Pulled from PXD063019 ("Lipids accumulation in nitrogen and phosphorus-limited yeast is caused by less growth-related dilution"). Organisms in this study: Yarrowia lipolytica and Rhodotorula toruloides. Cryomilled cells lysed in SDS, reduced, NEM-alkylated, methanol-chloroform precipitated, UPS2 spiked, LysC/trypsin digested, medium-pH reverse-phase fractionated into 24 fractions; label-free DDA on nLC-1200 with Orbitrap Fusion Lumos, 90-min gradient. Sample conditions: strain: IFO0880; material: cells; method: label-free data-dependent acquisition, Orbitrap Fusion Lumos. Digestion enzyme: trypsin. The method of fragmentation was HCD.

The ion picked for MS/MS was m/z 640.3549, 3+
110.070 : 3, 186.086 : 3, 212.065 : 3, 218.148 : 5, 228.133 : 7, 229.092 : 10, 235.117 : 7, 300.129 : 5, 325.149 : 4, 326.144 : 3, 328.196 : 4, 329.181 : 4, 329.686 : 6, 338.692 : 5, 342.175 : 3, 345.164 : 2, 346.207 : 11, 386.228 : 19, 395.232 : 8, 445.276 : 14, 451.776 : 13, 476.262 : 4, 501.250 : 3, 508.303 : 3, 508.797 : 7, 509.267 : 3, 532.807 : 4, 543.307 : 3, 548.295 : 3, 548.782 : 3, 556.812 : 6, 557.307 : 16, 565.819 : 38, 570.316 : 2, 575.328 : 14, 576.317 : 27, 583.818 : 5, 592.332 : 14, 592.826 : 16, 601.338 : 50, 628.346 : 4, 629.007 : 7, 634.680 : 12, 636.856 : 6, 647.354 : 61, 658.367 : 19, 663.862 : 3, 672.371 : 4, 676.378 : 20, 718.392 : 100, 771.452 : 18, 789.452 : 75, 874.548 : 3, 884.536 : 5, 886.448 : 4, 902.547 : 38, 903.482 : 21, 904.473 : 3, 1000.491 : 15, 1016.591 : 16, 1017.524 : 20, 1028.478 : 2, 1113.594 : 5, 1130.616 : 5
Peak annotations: {"y(2) +AK": 218.148, "y(3) +Q": 346.207, "y(4) +V": 445.276, "y(5) +M": 576.317, "y(6) +A": 647.354, "y(7) +A": 718.392, "y(9) +NA": 903.482, "y(10) +N": 1017.524, "y(10)++": 509.267, "b(2) +HP": 235.117, "b(4) +QL": 476.262, "b(5) +V": 575.328, "b(6) +T": 676.378, "b(6)++": 338.692, "b(7) +L": 789.452, "b(7)++": 395.232, "b(8) +L": 902.547, "b(8)++": 451.776, "b(9) +N": 1016.591, "b(9)++": 508.797, "b(10) +N": 1130.616, "b(10)++": 565.819, "b(11)++ +A": 601.338, "b(12)++ +A": 636.856, "b(13)++ +A": 672.371, "y(3)-H2O": 328.196, "y(3)-NH3": 329.181, "y(9)-NH3": 886.448, "y(10)-NH3": 1000.491, "b(3)-H2O": 345.164, "b(6)-H2O": 658.367, "b(6)-H2O++": 329.686, "b(7)-H2O": 771.452, "b(7)-H2O++": 386.228, "b(8)-H2O": 884.536, "b(10)-NH3": 1113.594, "b(10)-H2O++": 556.812, "b(10)-NH3++": 557.307, "b(11)-H2O++": 592.332, "b(11)-NH3++": 592.826, "b(12)-NH3++": 628.346, "b(13)-NH3++": 663.862, "a(8)": 874.548, "parent-NH3+++": 634.680, "int NA": 186.086, "int LN": 228.133, "int NN": 229.092, "int NNA": 300.129, "int LNN": 342.175, "imm(H)": 110.070}
Proposed peptides: {"HPQLVTLLNNAAAMVQAK": "99%"}
Modifications: none | Molecular formula: C84H143N25O24S | Error: -1.6 ppm | Backbone bonds with an ion: 14 of 17 | Measured neutral mass: 1918.043 Da